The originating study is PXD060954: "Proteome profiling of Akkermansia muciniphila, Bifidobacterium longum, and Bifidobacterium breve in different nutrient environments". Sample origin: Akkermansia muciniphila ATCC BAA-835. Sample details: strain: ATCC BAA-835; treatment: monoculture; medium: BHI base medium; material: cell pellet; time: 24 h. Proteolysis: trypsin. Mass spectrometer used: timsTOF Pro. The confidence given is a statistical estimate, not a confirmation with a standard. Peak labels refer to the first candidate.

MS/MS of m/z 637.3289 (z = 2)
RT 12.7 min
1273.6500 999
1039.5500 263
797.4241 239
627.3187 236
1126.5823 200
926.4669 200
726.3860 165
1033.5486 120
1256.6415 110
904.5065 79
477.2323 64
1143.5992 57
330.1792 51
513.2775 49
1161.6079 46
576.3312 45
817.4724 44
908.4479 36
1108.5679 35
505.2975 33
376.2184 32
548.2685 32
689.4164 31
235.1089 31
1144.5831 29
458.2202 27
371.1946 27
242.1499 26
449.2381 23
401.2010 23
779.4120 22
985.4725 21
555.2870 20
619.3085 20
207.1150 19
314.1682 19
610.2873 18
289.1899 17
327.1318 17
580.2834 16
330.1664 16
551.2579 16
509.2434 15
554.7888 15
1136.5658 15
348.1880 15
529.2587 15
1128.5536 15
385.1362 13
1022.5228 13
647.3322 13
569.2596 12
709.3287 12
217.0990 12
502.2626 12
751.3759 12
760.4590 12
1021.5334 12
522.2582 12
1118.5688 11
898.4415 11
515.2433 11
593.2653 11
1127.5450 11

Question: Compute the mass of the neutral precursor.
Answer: Result 1272.643 Da; calc: (m/z − 1.00728) × 2.

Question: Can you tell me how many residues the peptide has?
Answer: 12 amino acid residues.

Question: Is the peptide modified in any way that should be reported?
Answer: No, none.

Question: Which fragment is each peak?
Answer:
y3+ +AAK: 289.1899
y4+ +S: 376.2184
y5+ +H: 513.2775
y6+ +N: 627.3187
y7+ +V: 726.3860
y8+ +A: 797.4241
y9+ +E: 926.4669
y10+ +L: 1039.5500
y11+ +S: 1126.5823
b2+ +FS: 235.1089
b3+ +L: 348.1880
b4+ +E: 477.2323
b5+ +A: 548.2685
b6+ +V: 647.3322
b8+ +NH: 898.4415
b9+ +S: 985.4725
b11+ +AA: 1127.5450
y6-NH3+: 610.2873
y8-H2O+: 779.4120
y9-H2O+: 908.4479
y10-H2O+: 1021.5334
y10-NH3+: 1022.5228
y11-H2O+: 1108.5679
y11-H2O++: 554.7888
y11-NH3++: 555.2870
b2-H2O+: 217.0990
b3-H2O+: 330.1792
a2+: 207.1150
a4+: 449.2381
parent+: 1273.6500
LEA internal: 314.1682
SLE internal: 330.1664
SLEA internal: 401.2010
b11+ isotope: 1128.5536

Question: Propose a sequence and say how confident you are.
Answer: FSLEAVNHSAAK 99%
Looks chimeric with: LQESGALAGSTLK (2+, m/z 637.85): b2+ 242.1499, b3+ 371.1946, b4+ 458.2202, y5+ 505.2975, b5+ 515.2433, y6+ 576.3312, y7+ 689.4164, y8+ 760.4590, y9+ 817.4724, y10+ 904.5065, y11+ 1033.5486, y12+ 1161.6079